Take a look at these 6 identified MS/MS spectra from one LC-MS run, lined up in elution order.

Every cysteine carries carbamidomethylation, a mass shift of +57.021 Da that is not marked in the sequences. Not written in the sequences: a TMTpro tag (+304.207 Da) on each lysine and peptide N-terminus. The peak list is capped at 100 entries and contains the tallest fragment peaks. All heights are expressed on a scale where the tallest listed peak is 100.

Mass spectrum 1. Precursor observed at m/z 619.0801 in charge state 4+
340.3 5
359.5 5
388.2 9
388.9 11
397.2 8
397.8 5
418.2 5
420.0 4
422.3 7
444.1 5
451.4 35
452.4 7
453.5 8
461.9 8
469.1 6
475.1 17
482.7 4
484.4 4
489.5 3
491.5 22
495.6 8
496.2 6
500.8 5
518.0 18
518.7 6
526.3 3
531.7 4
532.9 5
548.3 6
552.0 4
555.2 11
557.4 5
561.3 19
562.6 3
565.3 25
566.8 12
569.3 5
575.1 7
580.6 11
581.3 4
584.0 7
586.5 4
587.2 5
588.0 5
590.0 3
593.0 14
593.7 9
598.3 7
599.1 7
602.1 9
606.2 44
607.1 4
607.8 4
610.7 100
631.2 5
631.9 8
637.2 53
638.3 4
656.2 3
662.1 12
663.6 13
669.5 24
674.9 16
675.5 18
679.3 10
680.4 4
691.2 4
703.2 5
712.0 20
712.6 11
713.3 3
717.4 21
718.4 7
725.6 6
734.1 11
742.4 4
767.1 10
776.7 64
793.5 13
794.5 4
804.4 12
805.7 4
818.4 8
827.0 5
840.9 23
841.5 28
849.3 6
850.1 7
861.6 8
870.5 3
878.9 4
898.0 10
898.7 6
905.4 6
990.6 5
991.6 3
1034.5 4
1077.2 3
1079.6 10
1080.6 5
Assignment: GEPESGEKEENNNK [99%]
Modifications: only the fixed ones
Chemical formula: C85[13C]21H172N22[15N]6O38
Intensity explained: 26%
Protein's organism: Mus musculus
Ion assignments: 451.4: y1, 452.4: y1 iso1, 491.5: b2, 495.6: y7^3 or b7^2, 565.3: y2, 679.3: y3, 680.4: y3 iso1, 712.0: b8^2, 717.4: b4, 718.4: b4 iso1, 776.7: b9^2, 793.5: y4, 794.5: y4 iso1, 804.4: b5, 840.9: b10^2, 898.0: b11^2

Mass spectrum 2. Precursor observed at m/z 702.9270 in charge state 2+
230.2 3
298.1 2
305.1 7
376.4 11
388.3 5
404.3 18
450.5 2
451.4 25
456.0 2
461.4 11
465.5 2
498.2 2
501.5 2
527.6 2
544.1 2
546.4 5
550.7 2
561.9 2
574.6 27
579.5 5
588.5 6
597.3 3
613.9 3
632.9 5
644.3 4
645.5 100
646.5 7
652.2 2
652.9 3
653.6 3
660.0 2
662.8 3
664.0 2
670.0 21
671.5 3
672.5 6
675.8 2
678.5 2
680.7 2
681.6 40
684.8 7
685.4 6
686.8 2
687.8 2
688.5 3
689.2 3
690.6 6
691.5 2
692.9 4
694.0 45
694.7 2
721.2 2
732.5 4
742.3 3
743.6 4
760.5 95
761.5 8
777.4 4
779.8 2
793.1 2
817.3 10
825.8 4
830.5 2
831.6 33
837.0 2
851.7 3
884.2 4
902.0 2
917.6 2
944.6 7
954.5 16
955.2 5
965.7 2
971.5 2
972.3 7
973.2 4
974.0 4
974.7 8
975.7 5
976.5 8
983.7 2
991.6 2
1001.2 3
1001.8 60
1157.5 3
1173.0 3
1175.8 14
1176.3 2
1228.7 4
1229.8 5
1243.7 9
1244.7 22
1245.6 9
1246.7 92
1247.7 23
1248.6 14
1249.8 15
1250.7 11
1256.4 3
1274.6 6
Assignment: VGIADGHK [99%]
Modifications: only the fixed ones
Chemical formula: C50[13C]14H107N13[15N]4O17
Intensity explained: 47%
Protein's organism: Mus musculus
Ion assignments: 376.4: a1, 404.3: b1, 451.4: y1, 461.4: b2, 546.4: a3, 574.6: b3, 588.5: y2, 645.5: y3 or b4, 694.0: precursor-H2O^2, 732.5: a5, 760.5: y4, 761.5: y4 iso1, 831.6: y5, 944.6: y6, 954.5: b7, 983.7: y7-H2O, 1001.8: y7

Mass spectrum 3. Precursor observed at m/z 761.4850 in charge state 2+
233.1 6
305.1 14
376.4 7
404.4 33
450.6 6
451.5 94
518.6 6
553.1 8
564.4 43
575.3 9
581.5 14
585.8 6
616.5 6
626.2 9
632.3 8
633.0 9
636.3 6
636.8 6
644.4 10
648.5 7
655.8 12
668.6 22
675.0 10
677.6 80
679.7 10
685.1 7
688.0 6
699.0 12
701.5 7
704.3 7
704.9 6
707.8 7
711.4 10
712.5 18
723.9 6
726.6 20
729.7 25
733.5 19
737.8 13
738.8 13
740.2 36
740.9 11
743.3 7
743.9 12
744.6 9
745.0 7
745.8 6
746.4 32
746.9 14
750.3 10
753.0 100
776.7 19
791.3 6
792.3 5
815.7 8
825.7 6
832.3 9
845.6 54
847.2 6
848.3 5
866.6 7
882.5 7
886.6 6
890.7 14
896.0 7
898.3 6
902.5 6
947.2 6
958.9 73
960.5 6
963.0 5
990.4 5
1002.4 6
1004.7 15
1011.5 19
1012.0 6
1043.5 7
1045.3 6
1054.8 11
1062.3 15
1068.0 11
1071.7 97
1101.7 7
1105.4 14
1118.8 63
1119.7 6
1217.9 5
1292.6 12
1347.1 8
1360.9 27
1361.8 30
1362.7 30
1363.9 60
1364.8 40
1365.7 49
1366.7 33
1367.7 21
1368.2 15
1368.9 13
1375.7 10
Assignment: VNNNVLIK [99%]
Modifications: only the fixed ones
Chemical formula: C56[13C]14H122N14[15N]4O18
Intensity explained: 43%
Protein's organism: Mus musculus
Ion assignments: 376.4: a1, 404.4: b1, 451.5: y1, 518.6: b2, 564.4: y2, 632.3: b3, 677.6: y3, 746.4: b4, 753.0: precursor-H2O^2, 776.7: y4, 845.6: b5, 890.7: y5, 958.9: b6, 1004.7: y6, 1054.8: b7-NH3, 1071.7: b7, 1101.7: y7-NH3, 1118.8: y7, 1119.7: y7 iso1

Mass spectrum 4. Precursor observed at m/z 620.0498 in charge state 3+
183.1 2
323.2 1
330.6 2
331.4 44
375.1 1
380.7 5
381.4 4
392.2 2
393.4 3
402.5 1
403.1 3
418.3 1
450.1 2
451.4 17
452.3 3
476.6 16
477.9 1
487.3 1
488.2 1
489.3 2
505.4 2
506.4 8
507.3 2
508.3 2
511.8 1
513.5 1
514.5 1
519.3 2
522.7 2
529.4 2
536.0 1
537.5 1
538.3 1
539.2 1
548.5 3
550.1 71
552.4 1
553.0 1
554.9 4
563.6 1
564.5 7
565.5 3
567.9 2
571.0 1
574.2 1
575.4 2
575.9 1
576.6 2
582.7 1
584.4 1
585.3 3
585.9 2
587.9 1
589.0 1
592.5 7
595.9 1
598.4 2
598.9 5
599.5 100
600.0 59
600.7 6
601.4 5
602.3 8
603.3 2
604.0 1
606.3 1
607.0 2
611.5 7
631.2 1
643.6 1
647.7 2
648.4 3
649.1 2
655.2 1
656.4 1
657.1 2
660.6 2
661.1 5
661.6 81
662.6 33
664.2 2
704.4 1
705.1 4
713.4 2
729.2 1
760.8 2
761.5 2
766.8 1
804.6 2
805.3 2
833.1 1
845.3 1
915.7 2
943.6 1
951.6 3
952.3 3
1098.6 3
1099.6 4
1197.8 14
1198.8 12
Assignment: ATLDVFFVPLK [98%]
Modifications: only the fixed ones
Chemical formula: C78[13C]14H146N14[15N]4O21
Intensity explained: 62%
Protein's organism: Mus musculus
Ion assignments: 331.4: y3^2, 451.4: y1, 452.3: y1 iso1, 476.6: b6^2, 550.1: b7^2, 564.5: y2, 565.5: y2 iso1, 599.5: b8^2, 661.6: y3, 662.6: y3 iso1, 951.6: b6, 1098.6: b7, 1197.8: b8, 1198.8: b8 iso1

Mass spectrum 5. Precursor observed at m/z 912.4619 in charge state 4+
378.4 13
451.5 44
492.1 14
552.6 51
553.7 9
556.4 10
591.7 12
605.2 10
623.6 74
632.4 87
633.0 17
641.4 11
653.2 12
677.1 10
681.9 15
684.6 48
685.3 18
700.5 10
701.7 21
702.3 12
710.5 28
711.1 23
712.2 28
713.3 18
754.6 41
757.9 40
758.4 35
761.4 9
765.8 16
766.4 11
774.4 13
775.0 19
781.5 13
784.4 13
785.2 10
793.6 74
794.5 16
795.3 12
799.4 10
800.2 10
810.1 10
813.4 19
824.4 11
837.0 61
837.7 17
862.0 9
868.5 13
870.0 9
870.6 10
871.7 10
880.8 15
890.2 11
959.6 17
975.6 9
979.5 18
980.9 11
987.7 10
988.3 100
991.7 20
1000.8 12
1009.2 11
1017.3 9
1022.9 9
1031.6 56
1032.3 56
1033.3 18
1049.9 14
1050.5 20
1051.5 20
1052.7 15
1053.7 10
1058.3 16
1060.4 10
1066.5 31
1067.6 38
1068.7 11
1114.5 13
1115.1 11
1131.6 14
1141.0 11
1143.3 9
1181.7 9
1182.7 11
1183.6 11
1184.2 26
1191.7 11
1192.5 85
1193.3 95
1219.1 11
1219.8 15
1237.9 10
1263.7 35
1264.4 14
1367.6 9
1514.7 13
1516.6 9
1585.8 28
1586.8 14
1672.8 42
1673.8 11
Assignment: WNSNDFIDAFASPTEVEGVPDPTVMATK [99%]
Modifications: only the fixed ones
Chemical formula: C151[13C]14H250N34[15N]4O52S
Intensity explained: 39%
Protein's organism: Mus musculus
Ion assignments: 451.5: y1, 552.6: y2, 553.7: y2 iso1, 623.6: y3, 632.4: y9^2, 684.6: b9^2, 754.6: y4, 793.6: b11^2, 988.3: y16^2, 1000.8: b15^2, 1031.6: y17^2, 1141.0: y19^2, 1143.3: b18^2, 1181.7: b7, 1192.5: b19^2, 1263.7: y9, 1367.6: b9, 1514.7: b10, 1585.8: b11, 1586.8: b11 iso1, 1672.8: b12, 1673.8: b12 iso1

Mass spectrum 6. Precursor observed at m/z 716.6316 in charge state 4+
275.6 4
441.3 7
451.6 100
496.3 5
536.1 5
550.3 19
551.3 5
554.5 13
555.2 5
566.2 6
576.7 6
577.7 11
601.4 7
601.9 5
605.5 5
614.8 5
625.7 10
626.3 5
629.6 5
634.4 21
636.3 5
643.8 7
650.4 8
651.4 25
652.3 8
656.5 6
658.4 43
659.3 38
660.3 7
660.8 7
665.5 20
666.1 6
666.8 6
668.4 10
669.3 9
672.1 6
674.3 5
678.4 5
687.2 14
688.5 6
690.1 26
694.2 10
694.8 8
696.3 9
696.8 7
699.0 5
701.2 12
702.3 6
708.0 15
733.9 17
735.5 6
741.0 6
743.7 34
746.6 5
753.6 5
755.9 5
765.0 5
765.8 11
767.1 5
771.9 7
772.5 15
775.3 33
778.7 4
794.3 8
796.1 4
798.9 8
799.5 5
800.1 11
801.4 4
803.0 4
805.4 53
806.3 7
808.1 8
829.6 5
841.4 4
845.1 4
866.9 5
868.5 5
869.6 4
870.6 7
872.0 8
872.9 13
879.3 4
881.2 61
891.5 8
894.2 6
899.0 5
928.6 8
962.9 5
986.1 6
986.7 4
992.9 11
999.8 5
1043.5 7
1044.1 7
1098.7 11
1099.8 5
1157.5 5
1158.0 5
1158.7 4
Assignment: EAFTDADNFGIQFPLDLDVK [99%]
Modifications: only the fixed ones
Chemical formula: C119[13C]14H201N25[15N]4O40
Intensity explained: 36%
Protein's organism: Mus musculus
Ion assignments: 451.6: y1, 550.3: y2, 551.3: y2 iso1, 634.4: b3-H2O, 658.4: b9^2, 665.5: y3, 687.2: b10^2, 690.1: y9^2, 743.7: b11^2, 775.3: y11^2, 868.5: b5, 872.0: b13-H2O^2, 881.2: b13^2

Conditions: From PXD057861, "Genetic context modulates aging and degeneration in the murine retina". Origin (species): Mus musculus. Sample details: material: retina; mixed conditions: nine mouse strains at 4, 12 and 18 months, both sexes, plus pooled carrier channel. Cleaved with trypsin. Spectra were recorded on Orbitrap Eclipse using CID fragmentation. The fragment scans are low resolution (about ±0.5 m/z).